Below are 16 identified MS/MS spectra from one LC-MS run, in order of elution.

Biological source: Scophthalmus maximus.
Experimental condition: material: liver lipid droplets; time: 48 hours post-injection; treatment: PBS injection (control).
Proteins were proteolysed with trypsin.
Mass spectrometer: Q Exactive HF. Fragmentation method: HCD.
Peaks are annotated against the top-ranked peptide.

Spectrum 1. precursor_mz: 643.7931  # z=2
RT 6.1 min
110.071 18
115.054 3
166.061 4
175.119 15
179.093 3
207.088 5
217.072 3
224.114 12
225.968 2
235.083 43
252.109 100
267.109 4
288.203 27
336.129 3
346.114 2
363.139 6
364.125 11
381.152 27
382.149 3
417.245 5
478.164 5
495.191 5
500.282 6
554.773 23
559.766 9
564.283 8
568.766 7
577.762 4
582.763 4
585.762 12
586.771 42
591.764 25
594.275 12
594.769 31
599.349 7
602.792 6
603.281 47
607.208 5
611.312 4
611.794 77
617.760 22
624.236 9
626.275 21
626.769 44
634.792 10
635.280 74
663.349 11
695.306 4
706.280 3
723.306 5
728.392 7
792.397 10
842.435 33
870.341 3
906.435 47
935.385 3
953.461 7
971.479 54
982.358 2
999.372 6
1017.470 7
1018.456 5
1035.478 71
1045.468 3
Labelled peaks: {"252.109": "b(2)", "611.794": "prec-CH4SO²⁺", "635.280": "prec-NH3²⁺", "1035.478": "y(8)", "971.479": "y(8)-CH4SO", "906.435": "y(7)", "235.083": "b(2)-NH3", "586.771": "y(9)²⁺", "842.435": "y(7)-CH4SO", "288.203": "y(2)", "381.152": "b(3)", "554.773": "y(9)-CH4SO²⁺", "110.071": "immonium H", "175.119": "y(1)", "224.114": "a(2)", "663.349": "y(5)", "364.125": "b(3)-NH3", "634.792": "prec-H2O²⁺", "792.397": "y(6)", "624.236": "b(5)", "564.283": "y(4)", "728.392": "y(6)-CH4SO", "599.349": "y(5)-CH4SO", "1017.470": "y(8)-H2O", "500.282": "y(4)-CH4SO", "363.139": "b(3)-H2O", "417.245": "y(3)", "607.208": "b(5)-NH3", "1018.456": "y(8)-NH3", "478.164": "b(4)-NH3", "723.306": "b(6)", "495.191": "b(4)", "577.762": "y(9)-H2O²⁺", "267.109": "int. HE", "695.306": "a(6)", "706.280": "b(6)-NH3", "935.385": "b(8)-CH4SO", "870.341": "b(7)", "982.358": "b(8)-NH3"}
Rank 1: NHENEVM[Oxidation]ELR (confidence 99%)
Chemical formula: C51H83N17O20S
Mass error: -0.4 ppm
Intensity explained: 74%
Bond coverage: 9 of 9

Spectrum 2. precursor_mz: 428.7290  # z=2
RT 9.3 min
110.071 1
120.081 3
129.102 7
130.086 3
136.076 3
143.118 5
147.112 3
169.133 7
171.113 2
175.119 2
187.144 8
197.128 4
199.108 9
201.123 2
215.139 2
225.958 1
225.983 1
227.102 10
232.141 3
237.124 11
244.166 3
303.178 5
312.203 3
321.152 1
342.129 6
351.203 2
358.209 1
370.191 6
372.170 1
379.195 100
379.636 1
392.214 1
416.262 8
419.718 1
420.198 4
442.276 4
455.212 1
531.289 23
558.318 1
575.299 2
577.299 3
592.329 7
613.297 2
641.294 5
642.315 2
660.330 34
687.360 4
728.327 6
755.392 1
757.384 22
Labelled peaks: {"379.195": "y(7)²⁺", "660.330": "y(6)", "531.289": "y(5)", "757.384": "y(7)", "227.102": "int. PE", "199.108": "int. PE-CO", "416.262": "y(4)", "169.133": "a(2)", "370.191": "y(7)-H2O²⁺", "342.129": "int. PED", "303.178": "y(3)", "197.128": "b(2)", "232.141": "y(2)", "642.315": "y(6)-H2O", "175.119": "y(1)", "455.212": "int. PEDL"}
Rank 1: VPEDLAGR (confidence 99%)
Chemical formula: C36H61N11O13
Mass error: -1.8 ppm
Intensity explained: 70%
Bond coverage: 7 of 7

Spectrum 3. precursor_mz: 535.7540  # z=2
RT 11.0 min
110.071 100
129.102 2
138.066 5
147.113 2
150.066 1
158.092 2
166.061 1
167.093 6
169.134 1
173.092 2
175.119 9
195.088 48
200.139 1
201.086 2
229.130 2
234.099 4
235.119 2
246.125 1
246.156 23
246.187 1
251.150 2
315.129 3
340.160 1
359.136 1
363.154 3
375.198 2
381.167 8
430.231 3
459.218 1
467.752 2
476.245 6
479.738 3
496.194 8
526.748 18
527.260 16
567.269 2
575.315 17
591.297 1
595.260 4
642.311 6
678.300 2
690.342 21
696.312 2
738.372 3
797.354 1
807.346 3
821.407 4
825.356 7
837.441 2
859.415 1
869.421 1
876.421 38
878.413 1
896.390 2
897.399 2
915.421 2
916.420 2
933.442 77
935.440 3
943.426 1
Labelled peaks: {"110.071": "immonium H", "933.442": "y(8)", "195.088": "b(2)", "876.421": "y(7)", "246.156": "y(2)", "690.342": "y(6)", "526.748": "prec-H2O²⁺", "575.315": "y(5)", "175.119": "y(1)", "496.194": "b(4)", "381.167": "b(3)", "825.356": "b(7)", "167.093": "a(2)", "476.245": "y(4)", "595.260": "b(5)", "363.154": "b(3)-H2O", "807.346": "b(7)-H2O", "173.092": "int. EA-CO", "567.269": "a(5)", "229.130": "y(2)-NH3", "201.086": "int. EA", "158.092": "y(1)-NH3", "678.300": "b(6)-H2O", "897.399": "b(8) isotope", "896.390": "b(8)", "696.312": "b(6)", "375.198": "y(3)", "916.420": "y(8)-NH3", "459.218": "y(4)-NH3", "359.136": "int. GWD", "797.354": "a(7)"}
Rank 1: HGWDVTEAR (confidence 99%)
Chemical formula: C46H67N15O15
Mass error: -0.6 ppm
Intensity explained: 84%
Bond coverage: 8 of 8

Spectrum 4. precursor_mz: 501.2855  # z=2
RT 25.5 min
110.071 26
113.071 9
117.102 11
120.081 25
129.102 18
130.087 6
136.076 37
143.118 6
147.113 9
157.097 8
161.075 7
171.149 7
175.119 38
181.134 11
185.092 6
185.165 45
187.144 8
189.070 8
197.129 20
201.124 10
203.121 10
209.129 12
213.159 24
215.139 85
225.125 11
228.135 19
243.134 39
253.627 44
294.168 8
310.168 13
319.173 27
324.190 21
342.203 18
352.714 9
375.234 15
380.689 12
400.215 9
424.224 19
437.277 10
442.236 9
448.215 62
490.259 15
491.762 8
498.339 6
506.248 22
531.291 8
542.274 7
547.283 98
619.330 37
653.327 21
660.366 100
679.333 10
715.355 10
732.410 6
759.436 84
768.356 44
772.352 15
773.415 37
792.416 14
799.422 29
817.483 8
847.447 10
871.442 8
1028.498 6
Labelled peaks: {"660.366": "y(6)", "547.283": "y(5)", "215.139": "a(2)", "759.436": "y(7)", "448.215": "y(4)", "185.165": "int. IV-CO", "243.134": "b(2)", "175.119": "y(1)", "319.173": "y(3)", "213.159": "int. IV", "324.190": "b(3)-H2O", "342.203": "b(3)", "225.125": "b(2)-H2O", "437.277": "b(4)-H2O"}
Rank 1: EIVLVEGSR (confidence 99%)
Chemical formula: C43H76N12O15
Mass error: +1.1 ppm
Intensity explained: 47%
Bond coverage: 6 of 8
Likely interfering peptide: HRPDLIDYDSLR (3+, m/z 500.59): b(2) 294.168, y(3) 375.234, y(4) 490.259, b(4) 506.248, b(5) 619.330, y(5) 653.327, b(6) 732.410, y(6) 768.356, b(7) 847.447

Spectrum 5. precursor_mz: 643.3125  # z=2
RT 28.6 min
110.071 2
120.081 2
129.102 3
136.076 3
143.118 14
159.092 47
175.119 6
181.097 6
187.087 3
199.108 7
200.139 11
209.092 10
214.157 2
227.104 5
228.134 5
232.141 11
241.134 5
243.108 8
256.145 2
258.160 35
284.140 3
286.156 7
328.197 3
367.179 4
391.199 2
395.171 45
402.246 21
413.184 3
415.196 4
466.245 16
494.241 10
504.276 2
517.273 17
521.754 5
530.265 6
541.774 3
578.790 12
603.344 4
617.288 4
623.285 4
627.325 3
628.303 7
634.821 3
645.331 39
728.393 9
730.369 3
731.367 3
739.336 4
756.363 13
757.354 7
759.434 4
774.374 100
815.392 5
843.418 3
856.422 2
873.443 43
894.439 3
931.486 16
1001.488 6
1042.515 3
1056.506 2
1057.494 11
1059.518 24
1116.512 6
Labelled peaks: {"774.374": "y(7)", "159.092": "immonium W", "395.171": "b(3)-H2O", "873.443": "y(8)", "645.331": "y(6)", "258.160": "int. WV-CO", "1059.518": "y(9)", "402.246": "y(4)", "517.273": "y(5)", "756.363": "y(7)-H2O", "578.790": "y(10)²⁺", "232.141": "y(2)", "494.241": "b(4)-H2O", "209.092": "b(2)-H2O", "628.303": "y(6)-NH3", "199.108": "a(2)", "286.156": "int. WV", "757.354": "y(7)-NH3", "175.119": "y(1)", "530.265": "y(9)²⁺", "228.134": "int. GLG", "521.754": "y(9)-NH3²⁺", "227.104": "b(2)", "415.196": "int. WVE", "623.285": "b(5)-H2O", "627.325": "y(6)-H2O", "284.140": "int. PW", "413.184": "b(3)", "328.197": "y(3)-NH3", "856.422": "y(8)-NH3", "256.145": "int. PW-CO"}
Rank 1: EPWVEQDGLGR (confidence 99%)
Chemical formula: C56H84N16O19
Mass error: +0.5 ppm
Intensity explained: 74%
Bond coverage: 9 of 10
Likely interfering peptide: AGNLGDGVVSIER (2+, m/z 643.84): b(3) 243.108, y(4) 504.276, y(5) 603.344, y(7) 759.434, y(9) 931.486

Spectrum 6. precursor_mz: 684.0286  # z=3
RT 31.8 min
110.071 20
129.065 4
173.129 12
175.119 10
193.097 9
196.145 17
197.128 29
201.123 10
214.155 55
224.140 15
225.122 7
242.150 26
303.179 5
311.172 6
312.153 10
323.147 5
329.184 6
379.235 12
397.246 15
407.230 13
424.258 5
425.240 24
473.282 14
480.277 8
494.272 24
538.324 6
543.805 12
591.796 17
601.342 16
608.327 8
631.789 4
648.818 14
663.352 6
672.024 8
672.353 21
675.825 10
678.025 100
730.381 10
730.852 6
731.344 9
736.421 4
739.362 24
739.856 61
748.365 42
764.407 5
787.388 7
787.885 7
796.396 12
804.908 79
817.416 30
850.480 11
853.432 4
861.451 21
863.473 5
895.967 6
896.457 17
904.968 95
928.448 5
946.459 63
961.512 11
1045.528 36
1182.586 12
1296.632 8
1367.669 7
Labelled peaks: {"678.025": "prec-H2O³⁺", "904.968": "y(16)²⁺", "804.908": "y(14)²⁺", "946.459": "y(8)", "739.856": "y(13)-NH3²⁺", "214.155": "a(2)", "748.365": "y(13)²⁺", "1045.528": "y(9)", "817.416": "y(7)", "242.150": "b(2)", "494.272": "b(9)-H2O²⁺", "739.362": "y(13)-H2O²⁺", "425.240": "b(4)-NH3", "861.451": "y(15)²⁺", "110.071": "immonium H", "591.796": "y(10)²⁺", "896.457": "y(16)-NH3²⁺", "601.342": "y(5)", "224.140": "b(2)-H2O", "473.282": "y(4)", "648.818": "y(11)²⁺", "173.129": "int. LS-CO", "796.396": "y(14)-NH3²⁺", "543.805": "b(10)-H2O²⁺", "1182.586": "y(10)", "850.480": "b(8)-H2O", "961.512": "y(17)²⁺", "312.153": "b(3)-NH3", "175.119": "y(1)", "201.123": "int. LS", "675.825": "y(12)-NH3²⁺", "730.381": "y(6)", "1296.632": "y(11)", "608.327": "b(11)-H2O²⁺", "1367.669": "y(12)", "225.122": "b(2)-NH3", "538.324": "b(5)-NH3", "329.184": "b(3)", "311.172": "b(3)-H2O", "895.967": "y(16)-H2O²⁺", "424.258": "b(4)-H2O", "928.448": "y(8)-H2O", "323.147": "int. ANH", "303.179": "y(2)"}
Rank 1: QLSLLQANHVESEQGLQR (confidence 99%)
Chemical formula: C86H144N28O30
Mass error: +1.8 ppm
Intensity explained: 84%
Bond coverage: 16 of 17

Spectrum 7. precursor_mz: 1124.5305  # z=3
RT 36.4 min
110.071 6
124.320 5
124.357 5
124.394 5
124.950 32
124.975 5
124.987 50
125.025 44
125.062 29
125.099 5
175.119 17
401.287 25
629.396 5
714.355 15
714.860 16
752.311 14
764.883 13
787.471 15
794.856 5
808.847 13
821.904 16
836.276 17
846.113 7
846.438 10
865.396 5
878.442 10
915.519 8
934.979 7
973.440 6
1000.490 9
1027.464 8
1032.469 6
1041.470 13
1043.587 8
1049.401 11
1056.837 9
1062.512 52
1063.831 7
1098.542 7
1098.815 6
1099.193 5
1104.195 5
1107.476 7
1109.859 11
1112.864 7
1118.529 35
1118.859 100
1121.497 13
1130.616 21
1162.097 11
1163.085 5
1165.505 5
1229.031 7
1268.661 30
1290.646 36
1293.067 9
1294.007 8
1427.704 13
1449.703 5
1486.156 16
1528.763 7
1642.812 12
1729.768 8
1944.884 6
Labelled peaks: {"1118.859": "prec-NH3³⁺", "1062.512": "y(28)³⁺", "1290.646": "y(11)", "1118.529": "prec-H2O³⁺", "1268.661": "y(22)²⁺", "401.287": "y(3)", "1130.616": "y(10)", "836.276": "b(8)", "175.119": "y(1)", "1486.156": "b(27)²⁺", "714.860": "y(12)²⁺ isotope", "821.904": "y(14)²⁺", "714.355": "y(12)²⁺", "787.471": "y(7)", "752.311": "b(14)²⁺", "808.847": "b(15)²⁺", "1041.470": "b(19)²⁺", "1427.704": "y(12)", "1121.497": "b(20)²⁺", "764.883": "y(13)²⁺", "1642.812": "y(14)", "1049.401": "b(10)", "1162.097": "y(20)²⁺", "878.442": "y(15)²⁺", "1293.067": "b(23)²⁺", "915.519": "y(8)", "1043.587": "y(9)", "1729.768": "b(16)", "934.979": "y(16)²⁺", "1229.031": "b(22)²⁺", "1528.763": "y(13)", "110.071": "immonium H", "1944.884": "b(18)", "1032.469": "b(19)-H2O²⁺", "865.396": "b(16)²⁺", "1449.703": "y(25)²⁺", "629.396": "y(5)"}
Rank 1: ADGETC[Carbamidomethyl]SDGRPTQQLINTHC[Carbamidomethyl]SQQGTLDILR (confidence 99%)
Chemical formula: C135H223N45O52S2
Mass error: +2.0 ppm
Intensity explained: 67%
Bond coverage: 17 of 29

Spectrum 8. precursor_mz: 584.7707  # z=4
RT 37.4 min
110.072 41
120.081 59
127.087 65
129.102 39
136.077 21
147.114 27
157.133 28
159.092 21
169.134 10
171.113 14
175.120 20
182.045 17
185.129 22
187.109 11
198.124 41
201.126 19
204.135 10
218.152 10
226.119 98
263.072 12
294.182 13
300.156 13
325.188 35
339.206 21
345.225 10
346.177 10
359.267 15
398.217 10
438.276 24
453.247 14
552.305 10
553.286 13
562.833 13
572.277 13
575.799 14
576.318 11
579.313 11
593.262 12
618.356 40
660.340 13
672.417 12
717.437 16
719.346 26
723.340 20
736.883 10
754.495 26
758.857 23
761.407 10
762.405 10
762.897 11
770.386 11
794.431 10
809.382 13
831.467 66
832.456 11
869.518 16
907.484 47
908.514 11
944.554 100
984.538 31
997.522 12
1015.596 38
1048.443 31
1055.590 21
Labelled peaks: {"120.081": "immonium F", "110.072": "immonium H", "129.102": "y(1)-H2O", "1048.443": "y(8)", "147.114": "y(1)", "719.346": "b(6)", "758.857": "y(12)²⁺", "136.077": "immonium Y", "723.340": "y(11)²⁺", "809.382": "y(13)²⁺", "572.277": "b(5)", "593.262": "y(9)²⁺"}
Rank 1: ANKEEFTAFLHPEEYDHMK (confidence 90%)
Chemical formula: C105H150N26O33S
Mass error: -1.8 ppm
Intensity explained: 22%
Bond coverage: 7 of 18

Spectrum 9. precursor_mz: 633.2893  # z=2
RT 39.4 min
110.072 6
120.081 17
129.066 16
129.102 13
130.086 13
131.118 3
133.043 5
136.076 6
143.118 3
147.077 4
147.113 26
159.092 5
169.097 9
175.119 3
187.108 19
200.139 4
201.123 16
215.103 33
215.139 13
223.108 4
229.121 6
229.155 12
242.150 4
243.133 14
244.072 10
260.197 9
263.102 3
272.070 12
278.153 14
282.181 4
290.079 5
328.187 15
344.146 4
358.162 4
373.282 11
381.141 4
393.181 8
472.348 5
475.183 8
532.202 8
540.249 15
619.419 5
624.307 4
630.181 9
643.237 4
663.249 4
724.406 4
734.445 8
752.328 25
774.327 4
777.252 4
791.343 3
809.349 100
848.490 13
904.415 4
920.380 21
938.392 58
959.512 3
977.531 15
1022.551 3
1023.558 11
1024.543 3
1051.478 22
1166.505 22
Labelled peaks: {"809.349": "y(7)", "938.392": "y(8)", "215.103": "b(2)", "147.113": "y(1)", "752.328": "y(6)", "1051.478": "y(9)", "1166.505": "y(10)", "920.380": "y(8)-H2O", "187.108": "a(2)", "120.081": "immonium F", "540.249": "y(4)", "328.187": "b(3)", "278.153": "y(2)", "243.133": "int. IE", "215.139": "int. IE-CO", "130.086": "y(1)-NH3", "129.102": "y(1)-H2O", "393.181": "y(3)", "475.183": "int. PDFD", "358.162": "int. DIE", "263.102": "int. DF", "791.343": "y(7)-H2O"}
Rank 1: VDIEGPDFDMK (confidence 99%)
Chemical formula: C55H84N12O20S
Mass error: -0.4 ppm
Intensity explained: 63%
Bond coverage: 9 of 10

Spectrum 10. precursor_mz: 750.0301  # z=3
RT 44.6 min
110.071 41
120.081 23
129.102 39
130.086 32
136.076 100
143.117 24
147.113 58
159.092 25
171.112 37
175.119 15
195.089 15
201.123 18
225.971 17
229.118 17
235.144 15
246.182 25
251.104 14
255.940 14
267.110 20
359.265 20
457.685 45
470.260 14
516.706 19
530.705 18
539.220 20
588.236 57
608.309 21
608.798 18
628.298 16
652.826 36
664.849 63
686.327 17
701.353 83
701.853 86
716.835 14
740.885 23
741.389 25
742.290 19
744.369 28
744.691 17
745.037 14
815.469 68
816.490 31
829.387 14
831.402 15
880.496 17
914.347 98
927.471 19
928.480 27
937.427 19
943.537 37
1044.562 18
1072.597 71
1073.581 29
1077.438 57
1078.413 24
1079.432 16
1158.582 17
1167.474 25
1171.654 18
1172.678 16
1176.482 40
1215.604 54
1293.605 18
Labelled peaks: {"136.076": "immonium Y", "914.347": "b(8)", "1072.597": "y(9)", "147.113": "y(1)", "588.236": "b(5)", "1077.438": "b(9)", "457.685": "b(8)²⁺", "1176.482": "b(10)", "129.102": "y(1)-H2O", "943.537": "y(8)", "130.086": "y(1)-NH3", "246.182": "y(2)", "359.265": "y(3)", "539.220": "b(9)²⁺", "530.705": "b(9)-NH3²⁺", "1171.654": "y(10)"}
Rank 1: SRDNDPNDYVEQDDILLVK (confidence 90%)
Chemical formula: C95H150N26O37
Mass error: +1.3 ppm
Intensity explained: 37%
Bond coverage: 8 of 18

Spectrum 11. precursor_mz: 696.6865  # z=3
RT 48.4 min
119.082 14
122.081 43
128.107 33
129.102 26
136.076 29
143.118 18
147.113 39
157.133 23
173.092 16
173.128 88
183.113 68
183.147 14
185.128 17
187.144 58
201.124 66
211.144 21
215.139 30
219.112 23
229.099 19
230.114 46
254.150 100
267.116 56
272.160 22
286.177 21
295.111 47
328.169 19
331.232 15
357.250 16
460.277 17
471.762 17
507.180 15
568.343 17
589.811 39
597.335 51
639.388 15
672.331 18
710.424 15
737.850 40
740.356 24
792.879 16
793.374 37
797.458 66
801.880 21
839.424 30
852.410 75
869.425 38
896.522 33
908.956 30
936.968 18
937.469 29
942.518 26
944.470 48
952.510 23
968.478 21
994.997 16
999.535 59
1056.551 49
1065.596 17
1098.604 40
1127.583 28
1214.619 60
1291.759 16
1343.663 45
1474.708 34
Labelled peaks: {"254.150": "b(3)-H2O", "173.128": "a(2)", "852.410": "y(15)²⁺", "183.113": "b(2)-H2O", "201.124": "b(2)", "797.458": "y(7)", "1214.619": "y(11)", "187.144": "int. LT-CO", "597.335": "y(5)", "1056.551": "y(9)", "944.470": "y(17)²⁺", "230.114": "int. TQ", "1343.663": "y(12)", "737.850": "y(13)²⁺", "147.113": "y(1)", "793.374": "y(14)-NH3²⁺", "1474.708": "y(13)", "896.522": "y(8)", "215.139": "int. LT", "908.956": "y(16)²⁺", "1127.583": "y(10)", "129.102": "y(1)-H2O", "157.133": "int. AL-CO", "272.160": "b(3)", "286.177": "int. TAL", "801.880": "y(14)²⁺", "672.331": "y(12)²⁺", "460.277": "y(4)", "185.128": "int. AL", "173.092": "int. TA", "994.997": "y(18)²⁺", "792.879": "y(14)-H2O²⁺", "331.232": "y(3)", "710.424": "y(6)"}
Rank 1: VTALTQMESAC[Carbamidomethyl]VSIHEALK (confidence 99%)
Chemical formula: C88H150N24O30S2
Mass error: -0.7 ppm
Intensity explained: 63%
Bond coverage: 17 of 18

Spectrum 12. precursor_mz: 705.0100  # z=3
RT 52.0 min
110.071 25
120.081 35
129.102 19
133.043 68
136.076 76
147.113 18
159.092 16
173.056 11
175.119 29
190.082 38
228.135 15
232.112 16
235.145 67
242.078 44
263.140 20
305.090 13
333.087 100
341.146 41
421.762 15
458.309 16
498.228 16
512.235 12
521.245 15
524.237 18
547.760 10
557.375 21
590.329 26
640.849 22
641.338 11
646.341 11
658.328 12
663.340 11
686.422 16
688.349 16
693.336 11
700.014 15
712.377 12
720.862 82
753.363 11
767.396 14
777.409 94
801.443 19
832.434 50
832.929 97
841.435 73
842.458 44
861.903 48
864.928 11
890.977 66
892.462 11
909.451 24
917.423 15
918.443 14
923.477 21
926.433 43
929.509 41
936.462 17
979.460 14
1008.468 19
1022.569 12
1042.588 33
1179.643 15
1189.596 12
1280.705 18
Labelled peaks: {"333.087": "b(3)", "832.929": "y(14)-NH3²⁺", "777.409": "y(13)²⁺", "720.862": "y(12)²⁺", "841.435": "y(14)²⁺", "133.043": "immonium C(cam)", "890.977": "y(15)²⁺", "832.434": "y(14)-H2O²⁺", "929.509": "y(8)", "1042.588": "y(9)", "175.119": "y(1)", "590.329": "y(10)²⁺", "110.071": "immonium H", "640.849": "y(11)²⁺", "557.375": "y(5)", "801.443": "y(7)", "1280.705": "y(11)", "458.309": "y(4)", "686.422": "y(6)", "228.135": "int. VQ", "1179.643": "y(10)", "305.090": "a(3)", "173.056": "b(2)"}
Rank 1: DGC[Carbamidomethyl]VQIC[Carbamidomethyl]THLQDEVGLLR (confidence 99%)
Chemical formula: C87H145N27O30S2
Mass error: -0.5 ppm
Intensity explained: 51%
Bond coverage: 14 of 17

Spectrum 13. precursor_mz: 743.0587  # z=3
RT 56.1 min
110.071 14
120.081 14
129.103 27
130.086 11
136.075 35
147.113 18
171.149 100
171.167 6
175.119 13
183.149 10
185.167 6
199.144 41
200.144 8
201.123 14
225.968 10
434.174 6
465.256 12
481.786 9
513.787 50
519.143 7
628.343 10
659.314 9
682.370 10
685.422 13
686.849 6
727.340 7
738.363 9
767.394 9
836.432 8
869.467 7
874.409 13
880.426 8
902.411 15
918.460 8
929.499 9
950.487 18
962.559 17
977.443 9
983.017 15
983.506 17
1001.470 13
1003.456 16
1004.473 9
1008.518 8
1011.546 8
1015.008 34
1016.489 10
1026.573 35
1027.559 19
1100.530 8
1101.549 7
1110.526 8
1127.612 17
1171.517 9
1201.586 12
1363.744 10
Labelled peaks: {"171.149": "a(2)", "513.787": "y(10)²⁺", "199.144": "b(2)", "136.075": "immonium Y", "1026.573": "y(10)", "1015.008": "y(18)²⁺", "129.103": "y(1)-H2O", "147.113": "y(1)", "950.487": "y(17)²⁺", "1127.612": "y(11)", "962.559": "y(10)-CH4SO", "110.071": "immonium H", "201.123": "int. VT", "1001.470": "b(8)", "685.422": "y(7)", "1201.586": "b(10)", "465.256": "y(9)²⁺", "130.086": "y(1)-NH3", "1363.744": "y(13)", "682.370": "y(13)²⁺", "929.499": "y(9)", "481.786": "y(10)-CH4SO²⁺", "1100.530": "b(9)"}
Rank 1: VVEYEMLHVTPPM[Oxidation]GPSLAIK (confidence 90%)
Chemical formula: C101H163N23O29S2
Mass error: +5.1 ppm
Intensity explained: 62%
Bond coverage: 9 of 19

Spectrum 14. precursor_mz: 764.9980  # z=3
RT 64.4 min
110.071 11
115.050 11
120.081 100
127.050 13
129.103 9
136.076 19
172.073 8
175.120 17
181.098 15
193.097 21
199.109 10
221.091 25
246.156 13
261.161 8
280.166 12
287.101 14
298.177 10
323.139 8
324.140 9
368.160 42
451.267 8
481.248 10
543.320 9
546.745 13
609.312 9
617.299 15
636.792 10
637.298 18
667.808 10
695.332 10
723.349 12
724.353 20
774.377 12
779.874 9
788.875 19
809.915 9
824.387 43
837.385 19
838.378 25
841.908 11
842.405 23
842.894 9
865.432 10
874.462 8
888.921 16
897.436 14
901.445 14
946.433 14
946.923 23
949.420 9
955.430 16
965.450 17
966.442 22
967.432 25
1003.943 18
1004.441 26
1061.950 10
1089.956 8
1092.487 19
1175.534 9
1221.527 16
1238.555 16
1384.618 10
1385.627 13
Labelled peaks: {"824.387": "y(6)", "1004.441": "y(16)²⁺ isotope", "724.353": "y(11)²⁺", "788.875": "y(12)²⁺", "1092.487": "y(8)", "136.076": "immonium Y", "1003.943": "y(16)²⁺", "175.120": "y(1)", "955.430": "y(7)", "888.921": "y(14)²⁺", "1221.527": "y(9)", "946.433": "y(15)²⁺", "287.101": "b(4)", "546.745": "y(8)²⁺", "115.050": "b(2)", "110.071": "immonium H", "695.332": "y(5)", "667.808": "y(10)²⁺", "779.874": "y(12)-H2O²⁺", "172.073": "b(3)", "1089.956": "y(18)²⁺", "451.267": "y(3)"}
Rank 1: GGGDDDEAELLEHMEEDLYR (confidence 90%)
Chemical formula: C94H141N25O40S
Mass error: +10.2 ppm
Intensity explained: 33%
Bond coverage: 15 of 19

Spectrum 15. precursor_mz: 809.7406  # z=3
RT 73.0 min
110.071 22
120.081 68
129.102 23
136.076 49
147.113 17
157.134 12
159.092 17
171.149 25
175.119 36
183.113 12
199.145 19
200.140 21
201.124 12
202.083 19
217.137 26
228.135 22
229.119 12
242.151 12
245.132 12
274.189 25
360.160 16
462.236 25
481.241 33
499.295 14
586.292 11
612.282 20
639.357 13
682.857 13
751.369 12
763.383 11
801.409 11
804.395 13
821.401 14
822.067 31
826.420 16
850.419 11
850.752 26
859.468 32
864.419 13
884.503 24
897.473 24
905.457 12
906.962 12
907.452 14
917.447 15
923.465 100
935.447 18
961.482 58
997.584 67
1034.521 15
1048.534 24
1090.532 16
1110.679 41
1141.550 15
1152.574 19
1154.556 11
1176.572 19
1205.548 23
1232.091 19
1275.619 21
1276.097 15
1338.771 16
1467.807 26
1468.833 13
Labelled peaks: {"923.465": "y(8)", "120.081": "immonium F", "859.468": "y(8)-CH4SO", "217.137": "a(2)", "462.236": "y(8)²⁺", "129.102": "y(1)-H2O", "228.135": "int. GGL", "612.282": "y(5)", "1176.572": "b(11)", "1152.574": "y(10)", "147.113": "y(1)", "360.160": "b(3)", "826.420": "y(7)", "1034.521": "y(19)²⁺", "905.457": "y(8)-H2O", "245.132": "b(2)"}
Rank 1: MLDFGGLSNLQVTQPTIGM[Oxidation]NFK (confidence 90%)
Chemical formula: C107H171N27O33S2
Mass error: +1.1 ppm
Intensity explained: 31%
Bond coverage: 8 of 21

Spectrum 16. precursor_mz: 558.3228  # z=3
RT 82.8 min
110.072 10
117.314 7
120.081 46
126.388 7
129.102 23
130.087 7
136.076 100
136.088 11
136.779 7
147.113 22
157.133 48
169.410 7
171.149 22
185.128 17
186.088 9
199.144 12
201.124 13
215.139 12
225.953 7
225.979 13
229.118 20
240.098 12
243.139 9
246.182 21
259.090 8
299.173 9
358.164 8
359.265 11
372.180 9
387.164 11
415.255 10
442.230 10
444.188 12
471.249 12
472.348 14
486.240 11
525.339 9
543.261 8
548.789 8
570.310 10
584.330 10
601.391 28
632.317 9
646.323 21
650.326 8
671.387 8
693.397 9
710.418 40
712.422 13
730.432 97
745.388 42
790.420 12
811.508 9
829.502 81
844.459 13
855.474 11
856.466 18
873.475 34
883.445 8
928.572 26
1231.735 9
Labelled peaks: {"730.432": "y(6)", "829.502": "y(7)", "157.133": "a(2)", "120.081": "immonium F", "745.388": "b(7)", "601.391": "y(5)", "928.572": "y(8)", "129.102": "y(1)-H2O", "171.149": "int. VV-CO", "147.113": "y(1)", "246.182": "y(2)", "646.323": "b(6)", "229.118": "int. VE", "185.128": "b(2)", "472.348": "y(4)", "844.459": "b(8)", "201.124": "int. VE-CO", "712.422": "y(6)-H2O", "471.249": "int. VEEL", "199.144": "int. VV", "359.265": "y(3)", "415.255": "y(7)²⁺", "442.230": "b(4)", "372.180": "int. EEL", "1231.735": "y(11)", "671.387": "y(12)-H2O²⁺", "358.164": "int. VEE", "130.087": "y(1)-NH3"}
Rank 1: AIEQFGVVVEELLVK (confidence 99%)
Chemical formula: C78H129N17O23
Mass error: +1.1 ppm
Intensity explained: 59%
Bond coverage: 11 of 14